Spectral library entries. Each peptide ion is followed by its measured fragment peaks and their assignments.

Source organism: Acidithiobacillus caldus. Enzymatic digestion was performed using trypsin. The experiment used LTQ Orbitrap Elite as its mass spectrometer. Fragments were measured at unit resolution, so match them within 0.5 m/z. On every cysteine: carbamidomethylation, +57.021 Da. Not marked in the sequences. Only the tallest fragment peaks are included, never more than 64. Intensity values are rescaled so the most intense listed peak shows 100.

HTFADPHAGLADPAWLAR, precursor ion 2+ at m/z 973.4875
324.05;2 / 357.21;2 / 503.24;5 /
513.33;4 / 554.22;15 = b5-18 / 555.31;4 = b5-18 iso1 /
568.26;2 / 572.24;28 = b5 / 573.25;4 = b5 iso1 /
585.32;74 / 586.34;12 / 662.34;3 /
687.91;5 = y13^2+ / 688.39;3 / 713.42;78 = y6 /
714.41;19 = y6 iso1 / 730.35;3 / 739.37;2 /
783.45;8 / 784.42;3 / 831.45;6 /
836.37;4 / 850.43;5 / 850.97;3 = b16^2+ /
854.42;6 = y16^2+ / 859.32;3 = b8-18 / 877.38;5 = b8 /
902.47;3 / 929.43;4 / 951.51;5 /
952.01;7 / 955.46;4 / 955.95;3 /
964.53;17 = parent-18^2+ / 965.00;5 / 1043.52;2 /
1047.45;2 = b10 / 1069.64;6 = y10 / 1070.62;5 /
1114.56;4 / 1115.58;7 / 1118.57;4 = b11 /
1140.63;5 = y11 / 1162.48;4 / 1162.73;3 /
1163.56;2 / 1214.54;3 / 1215.60;7 = b12-18 /
1216.53;7 = b12-18 iso1 / 1233.58;54 = b12 / 1234.55;21 = b12 iso1 /
1342.65;2 / 1360.69;64 / 1361.70;50 /
1362.61;15 / 1374.71;100 = y13 / 1375.74;42 = y13 iso1 /
1442.80;2 / 1443.71;3 / 1513.75;5 /
1514.72;3 / 1560.75;2 = y15 / 1699.80;4 /
1798.82;2
Probability correct: 99%

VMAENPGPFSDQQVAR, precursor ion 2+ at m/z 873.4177
302.12;2 = b3 / 315.06;2 / 332.14;2 /
345.15;3 = y3 / 414.25;2 / 431.30;3 = b4 /
446.19;3 / 452.30;2 / 456.20;2 /
473.30;2 = y4 / 510.28;2 / 517.29;3 = a5 /
524.31;3 = y9^2+ / 528.23;9 = b5-17 / 529.24;2 = b5-17 iso1 /
545.30;12 = b5 / 545.71;2 / 553.29;3 /
601.37;39 = y5 / 601.84;19 / 602.27;2 /
642.35;3 = b6 / 658.38;12 = y12^2+ / 658.88;8 /
682.35;12 = b7-17 / 683.42;3 = b7-17 iso1 / 699.36;6 /
701.46;2 / 716.46;5 = y6 / 717.38;2 = y6 iso1 /
749.89;2 / 758.39;10 = y14^2+ / 758.92;8 /
769.46;2 / 773.97;3 / 803.47;7 = y7 /
804.48;4 = y7 iso1 / 830.58;3 / 851.97;5 /
855.53;7 / 855.90;3 / 856.48;13 /
864.09;3 / 864.47;8 = parent-18^2+ / 864.97;10 /
926.48;3 = b9-17 / 1013.47;1 = b10-17 / 1030.55;2 /
1047.55;28 = y9 / 1048.61;12 = y9 iso1 / 1104.62;13 = y10 /
1105.64;4 = y10 iso1 / 1145.56;4 = b11 / 1146.57;2 = b11 iso1 /
1184.64;3 = y11-17 / 1201.66;100 = y11 / 1202.65;45 = y11 iso1 /
1315.71;8 = y12 / 1316.73;4 = y12 iso1 / 1483.73;3 = b14-17 /
1484.69;2 = b14-17 iso1 / 1500.71;3 = b14 / 1571.80;2 = b15 /
1572.69;2 = b15 iso1
Probability correct: 99%

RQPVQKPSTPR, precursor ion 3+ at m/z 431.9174
129.05;10 / 147.05;1 / 169.04;1 /
175.06;2 / 191.55;2 / 210.93;1 /
227.13;6 / 227.70;1 / 229.14;1 /
230.03;2 / 233.13;29 / 239.17;4 /
240.15;8 / 241.11;2 / 243.13;1 /
246.22;2 / 249.05;2 / 261.15;13 /
279.11;31 = y5^2+ or b7^3+ / 279.63;12 / 285.11;6 = b2 /
343.16;15 = y6^2+ / 344.01;6 / 347.20;60 /
347.68;15 / 359.21;12 / 360.23;11 /
414.20;6 / 419.88;6 / 422.78;9 /
423.26;10 / 423.73;8 / 426.27;14 = parent-18^3+ /
426.63;6 / 460.26;9 = y4 / 475.30;14 /
481.33;25 = b4 / 482.28;4 = b4 iso1 / 497.30;5 /
505.25;6 = y9^2+ / 532.32;14 / 533.80;5 /
557.35;100 = y5 / 557.80;4 / 558.37;35 /
559.37;5 / 586.30;6 / 604.36;59 /
609.40;53 = b5 / 610.42;16 = b5 iso1 / 611.35;3 /
617.88;2 / 685.44;5 = y6 / 686.44;1 = y6 iso1 /
693.48;2 / 717.48;8 / 718.45;3 /
736.43;4 / 737.53;12 = b6 / 738.53;4 = b6 iso1
Probability correct: 99%

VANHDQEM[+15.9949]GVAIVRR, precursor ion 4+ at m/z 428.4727
128.99;1 / 143.04;6 / 156.05;1 /
171.05;10 = b2 / 175.08;7 = y1 / 211.08;3 /
215.54;2 / 228.12;4 / 234.95;1 /
251.10;3 / 269.09;3 = b5^2+ / 299.04;2 /
306.47;4 / 307.65;6 = y5^2+ / 319.63;3 /
333.15;4 = b6^2+ / 351.13;11 / 385.72;31 = y7^2+ /
386.24;16 / 397.65;17 = b7^2+ / 408.46;9 /
412.64;51 / 412.96;21 / 419.72;22 /
421.89;17 / 459.27;41 = y8^2+ / 459.77;15 /
471.20;18 = b8^2+ / 508.59;19 / 514.27;81 = y13^3+ /
514.59;47 / 514.91;27 / 532.27;16 /
537.95;100 = y14^3+ / 538.26;85 / 538.58;49 /
587.77;3 = y10^2+ / 588.76;3 / 628.38;3 /
645.36;3 = y11^2+ / 653.40;3 / 664.36;2 /
665.29;4 = b6 / 681.40;6 / 699.44;2 /
701.39;2 / 714.43;2 / 720.80;1 /
747.37;1 / 756.40;2 / 796.55;2
Probability correct: 99%

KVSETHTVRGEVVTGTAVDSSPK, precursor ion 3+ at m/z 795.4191
244.10;13 = y2 / 331.22;5 = y3 / 365.24;8 /
382.22;6 / 400.25;4 = y4-18 / 418.28;44 = y4 /
419.20;7 = y4 iso1 / 519.88;10 = b9^2+ / 520.31;4 /
548.81;6 / 556.40;5 / 584.29;6 /
598.33;12 / 598.88;7 / 612.88;18 = b11^2+ /
613.40;16 / 648.39;23 / 648.93;16 /
656.88;25 / 662.43;29 = b12^2+ / 662.84;18 /
663.41;22 / 703.43;24 = y7 / 711.97;38 = b13^2+ /
712.48;34 / 783.50;46 = b7 / 783.80;31 /
784.12;43 / 784.40;30 / 786.47;62 = y8-18 /
786.94;51 / 851.98;15 = y17^2+ / 852.52;18 /
861.52;42 = y9 / 862.48;15 = y9 iso1 / 910.53;41 /
911.59;20 / 920.55;26 = y18^2+ / 921.04;16 /
962.58;72 = y10 / 963.59;28 = y10 iso1 / 971.09;28 = y19^2+ /
971.56;34 / 975.59;29 / 984.05;65 = b19^2+ /
984.60;69 / 985.05;36 / 1061.61;27 = y11 /
1062.08;26 = b21-18^2+ / 1062.60;39 / 1071.12;26 = b21^2+ /
1079.08;64 = y21^2+ / 1079.58;100 / 1080.11;51 /
1128.64;47 = y22^2+ / 1129.14;50 / 1129.61;41 /
1130.13;11 / 1195.71;6 / 1295.72;6 /
1297.67;5 / 1315.66;4 / 1346.71;5 = y14 /
1414.68;5
Probability correct: 99%